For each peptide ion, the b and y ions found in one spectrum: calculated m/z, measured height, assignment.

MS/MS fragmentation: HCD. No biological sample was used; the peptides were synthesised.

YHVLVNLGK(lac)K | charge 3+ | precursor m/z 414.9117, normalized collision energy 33
147.113	18	y1
202.629	1	y3^2
259.171	2	y4^2
301.130	75	b2
347.229	21	y2
400.198	100	b3
404.250	53	y3
513.282	33	b4
517.334	16	y4
612.350	11	b5
631.377	6	y5
726.393	5	b6

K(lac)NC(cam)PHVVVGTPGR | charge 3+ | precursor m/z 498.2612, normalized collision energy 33
165.100	3	y3^2
175.119	15	y1
232.140	2	y2
244.135	1	y5^2
315.166	17	b2
329.193	20	y3
430.241	7	y4
461.267	22	y9^2
487.262	66	y5
509.793	17	y10^2
532.271	1	b9^2
572.250	1	b4
586.331	83	y6
659.832	1	b12^2
685.399	100	y7
784.468	42	y8
921.526	11	y9
1018.579	13	y10
1063.535	1	b9

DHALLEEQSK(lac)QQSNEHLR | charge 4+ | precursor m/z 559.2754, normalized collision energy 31
127.050	1	b2^2
175.119	70	y1
213.135	2	y3^2
253.093	31	b2
275.653	3	b5^2
288.203	23	y2
324.130	78	b3
340.174	1	b6^2
378.193	22	y6^2
404.542	5	y9^3
404.695	2	b7^2
425.262	25	y3
433.553	9	y10^3
437.214	84	b4
442.223	23	y7^2
476.239	9	y11^3
506.252	17	y8^2
550.298	100	b5
554.305	13	y4
606.310	21	y9^2
649.826	62	y10^2
661.336	7	y16^3
668.347	12	y5
679.341	62	b6
687.328	7	b17^3
713.855	3	y11^2
740.357	1	b12^2
755.379	37	y6
778.377	1	y12^2
783.873	1	b13^2
808.384	23	b7
842.898	1	y13^2
883.438	30	y7
936.442	9	b8
1011.497	23	y8
1023.474	8	b9

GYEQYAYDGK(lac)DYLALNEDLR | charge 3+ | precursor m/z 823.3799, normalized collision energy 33
175.119	14	y1
288.203	48	y2
350.135	2	b3
380.203	1	y6^2
403.230	8	y3
532.273	7	y4
646.315	24	y5
759.400	34	y6
830.437	100	y7
943.521	30	y8
1106.584	17	y9
1221.611	23	y10
1421.727	1	y11

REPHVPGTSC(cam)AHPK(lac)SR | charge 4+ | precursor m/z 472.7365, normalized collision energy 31
175.119	56	y1
187.111	3	y4^3
260.635	100	b4^2
262.151	33	y2
280.164	10	y4^2
286.151	11	b2
310.169	20	b5^2
321.167	7	b9^3
348.693	1	y5^2
358.696	23	b6^2
383.204	15	b3
443.875	8	b12^3
507.743	4	y8^2
520.263	82	b4
559.320	97	y4
586.777	25	y10^2
619.331	57	b5
684.838	2	y12^2
696.379	26	y5
716.384	5	b6
767.416	3	y6
773.405	1	b7
813.894	6	b14^2

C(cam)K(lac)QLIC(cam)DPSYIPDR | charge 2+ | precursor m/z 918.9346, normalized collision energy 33
175.119	31	y1
290.146	2	y2
387.199	100	y3
500.283	25	y4
663.346	3	y5
847.431	90	y7
962.458	15	y8

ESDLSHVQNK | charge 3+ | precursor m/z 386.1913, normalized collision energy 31
131.081	5	y2^2
147.113	47	y1
217.082	2	b2
261.156	17	y2
313.174	51	y5^2
356.690	100	y6^2
389.214	17	y3
413.233	45	y7^2
470.746	65	y8^2
488.283	39	y4
514.262	16	y9^2
625.342	18	y5
712.374	23	y6
825.458	1	y7

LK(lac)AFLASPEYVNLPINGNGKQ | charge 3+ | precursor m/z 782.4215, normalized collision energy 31
147.076	19	y1
252.132	1	y5^2
275.171	5	y2
309.154	5	y6^2
314.207	34	b2
332.193	10	y3
385.245	25	b3
414.222	10	y8^2
446.236	9	y4
450.763	5	b8^2
470.764	2	y9^2
503.257	13	y5
515.284	5	b9^2
532.313	12	b4
617.300	33	y6
645.397	18	b5
658.852	7	y12^2
703.372	2	b12^2
716.434	16	b6
730.384	7	y7
759.914	1	b13^2
771.899	1	y14^2
827.437	100	y8
940.521	13	y9
950.514	1	b17^2
1029.562	18	b9
1054.564	27	y10
1153.632	10	y11
1192.625	17	b10
1291.693	1	b11
1316.696	2	y12
1405.736	1	b12

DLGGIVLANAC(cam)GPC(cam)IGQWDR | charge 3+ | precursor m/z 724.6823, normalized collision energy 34
175.119	37	y1
229.118	27	b2
286.140	18	b3
290.146	11	y2
343.161	58	b4
456.245	29	b5
476.225	24	y3
516.240	21	y8^2
544.751	4	y9^2
555.314	16	b6
604.284	12	y4
624.766	8	y10^2
661.305	100	y5
668.398	7	b7
739.435	5	b8
774.389	36	y6
924.515	5	b10
934.420	20	y7
1031.473	54	y8
1088.494	83	y9
1248.525	42	y10
1319.562	18	y11
1433.605	12	y12
1504.642	12	y13
1617.726	3	y14

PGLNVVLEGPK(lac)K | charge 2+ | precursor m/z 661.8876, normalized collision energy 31
147.113	27	y1
155.081	97	b2
268.166	53	b3
347.229	9	y2
372.219	1	y6^2
382.208	58	b4
421.753	1	y7^2
444.282	33	y3
471.287	1	y8^2
481.277	61	b5
501.303	100	y4
580.345	21	b6
630.346	36	y5
693.429	4	b7
743.430	87	y6
822.472	8	b8
842.498	94	y7
879.493	2	b9
941.567	32	y8
976.546	1	b10
1055.609	31	y9
1168.694	12	y10
1176.662	1	b11
1225.715	37	y11

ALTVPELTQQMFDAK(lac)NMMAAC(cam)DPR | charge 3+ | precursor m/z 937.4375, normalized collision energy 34
175.119	7	y1
185.128	10	b2
272.172	100	y2
286.176	15	b3
385.245	2	b4
387.199	1	y3
825.472	1	b8
1081.589	1	b10
1212.629	1	b11
1474.725	1	b13
1545.762	1	b14